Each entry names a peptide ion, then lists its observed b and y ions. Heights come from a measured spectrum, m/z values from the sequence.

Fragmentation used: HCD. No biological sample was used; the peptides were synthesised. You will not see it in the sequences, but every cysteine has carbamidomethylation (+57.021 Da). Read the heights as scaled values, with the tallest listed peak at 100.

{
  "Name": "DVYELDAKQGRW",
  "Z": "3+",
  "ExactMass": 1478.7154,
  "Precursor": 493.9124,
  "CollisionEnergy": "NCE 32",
  "ms2": [[205.097,7,"y1"],[215.103,24,"b2"],[337.690,5,"y5 2+"],[361.198,2,"y2"],[373.209,25,"y6 2+"],[418.220,21,"y3"],[430.722,20,"y7 2+"],[487.264,47,"y8 2+"],[546.278,46,"y4"],[551.786,38,"y9 2+"],[633.317,100,"y10 2+"],[674.373,31,"y5"],[745.410,38,"y6"],[860.437,47,"y7"],[973.521,44,"y8"],[1102.564,7,"y9"]]
}